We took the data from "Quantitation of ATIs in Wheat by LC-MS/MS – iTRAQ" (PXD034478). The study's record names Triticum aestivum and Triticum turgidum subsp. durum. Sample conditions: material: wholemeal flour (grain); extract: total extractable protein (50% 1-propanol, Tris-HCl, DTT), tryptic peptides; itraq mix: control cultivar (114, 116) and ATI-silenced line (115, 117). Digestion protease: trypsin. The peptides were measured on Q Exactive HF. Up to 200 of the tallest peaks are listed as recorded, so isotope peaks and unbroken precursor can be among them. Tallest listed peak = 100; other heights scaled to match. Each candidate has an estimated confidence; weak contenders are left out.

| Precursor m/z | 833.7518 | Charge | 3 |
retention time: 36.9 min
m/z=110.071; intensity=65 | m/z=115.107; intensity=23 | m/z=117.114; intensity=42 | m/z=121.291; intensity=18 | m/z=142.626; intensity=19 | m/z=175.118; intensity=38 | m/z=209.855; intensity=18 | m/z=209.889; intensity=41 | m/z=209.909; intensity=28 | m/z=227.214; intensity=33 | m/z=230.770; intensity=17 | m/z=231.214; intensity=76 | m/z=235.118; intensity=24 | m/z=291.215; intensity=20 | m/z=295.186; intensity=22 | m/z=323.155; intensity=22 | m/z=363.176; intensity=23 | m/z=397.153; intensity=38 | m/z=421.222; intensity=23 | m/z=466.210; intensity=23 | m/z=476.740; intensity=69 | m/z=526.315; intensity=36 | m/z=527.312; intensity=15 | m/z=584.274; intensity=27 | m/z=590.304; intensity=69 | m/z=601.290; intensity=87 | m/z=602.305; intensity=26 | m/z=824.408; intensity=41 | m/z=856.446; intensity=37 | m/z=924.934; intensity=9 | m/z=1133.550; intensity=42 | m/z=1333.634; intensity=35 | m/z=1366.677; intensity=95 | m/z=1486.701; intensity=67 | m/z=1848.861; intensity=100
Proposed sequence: [+144.1021]-GM[+15.9949]LQPHQITAEYNAAIPEAER
Chance of being right: 0.90
Calculated mass: 2498.2346 Da
Measured neutral mass: 2498.234 Da
Residues the ladder does not order: G1-Q4, P5-H6, I8-T9, A10-E11, Y12-N13, A14-I16, P17-E20
Peak labels: [(1366.68, "b11"), (601.29, "y5"), (476.74, "b7 2+"), (590.30, "b4"), (110.07, "immonium H"), (1133.55, "y10"), (117.11, "reporter"), (824.41, "b6"), (175.12, "y1"), (856.45, "y8"), (1333.63, "y12"), (235.12, "internal PH"), (115.11, "reporter"), (363.18, "internal QPH")]